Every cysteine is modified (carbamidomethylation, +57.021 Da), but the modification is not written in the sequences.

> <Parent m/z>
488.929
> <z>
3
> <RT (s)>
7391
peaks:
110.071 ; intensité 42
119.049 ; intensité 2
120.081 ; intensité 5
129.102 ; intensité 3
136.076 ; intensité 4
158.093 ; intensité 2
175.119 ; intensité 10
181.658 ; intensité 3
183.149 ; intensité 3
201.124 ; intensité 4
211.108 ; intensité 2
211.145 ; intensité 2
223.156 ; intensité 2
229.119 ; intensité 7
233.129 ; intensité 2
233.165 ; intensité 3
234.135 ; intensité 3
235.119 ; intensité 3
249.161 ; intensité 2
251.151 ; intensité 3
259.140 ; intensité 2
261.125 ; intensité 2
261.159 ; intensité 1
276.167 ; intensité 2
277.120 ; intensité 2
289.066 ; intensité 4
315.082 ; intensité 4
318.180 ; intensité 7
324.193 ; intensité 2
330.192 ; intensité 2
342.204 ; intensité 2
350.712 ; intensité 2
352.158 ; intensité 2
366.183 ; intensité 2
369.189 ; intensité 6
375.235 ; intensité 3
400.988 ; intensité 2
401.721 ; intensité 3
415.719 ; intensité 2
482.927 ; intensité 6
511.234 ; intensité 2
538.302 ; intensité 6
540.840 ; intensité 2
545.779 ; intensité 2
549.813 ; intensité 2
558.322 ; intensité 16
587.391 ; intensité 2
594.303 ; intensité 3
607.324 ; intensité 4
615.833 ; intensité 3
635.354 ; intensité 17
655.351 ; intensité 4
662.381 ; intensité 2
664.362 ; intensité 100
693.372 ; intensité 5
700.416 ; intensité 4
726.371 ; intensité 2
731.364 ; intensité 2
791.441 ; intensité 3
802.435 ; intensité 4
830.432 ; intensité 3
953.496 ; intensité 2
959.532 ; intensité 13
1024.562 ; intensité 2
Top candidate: HPDRPAGVPYVTR
Reliability: high, 99%
Backbone bonds with an ion: 11 of 12 | Protein: Pyruvate dehydrogenase E1 component (aceE, P9WIS9) | Neutral mass: 1463.765 Da | Order not fixed by the main ion series: P5-A6
Peak assignments: immonium H (110.07), immonium Y (136.08), y1-NH3 (158.09), y1 (175.12), internal-VT (201.12), internal-PY-CO (233.13), b2 (235.12), y2-NH3 (259.14), internal-PY (261.13), y2 (276.17), y5^2+ (318.18), b7^2+ (366.18), internal-PDR (369.19), y3 (375.24), b8^2+ (415.72), precursor-H2O^3+ (482.93), y4 (538.30), b10^2+ (545.78), y10-NH3^2+ (549.81), y10^2+ (558.32), internal-PDRPAG (594.30), y11-NH3^2+ (607.32), y11^2+ (615.83), y5 (635.35), y12-H2O^2+ (655.35), y12^2+ (664.36), b7 (731.36), y7 (791.44), a8 (802.44), b8 (830.43), y9 (959.53)

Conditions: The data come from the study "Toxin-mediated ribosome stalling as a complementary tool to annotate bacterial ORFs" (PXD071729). The sample comes from Mycobacterium tuberculosis H37Rv. The protein sample was treated with trypsin for digestion. What were the spectra measured on? Orbitrap Eclipse.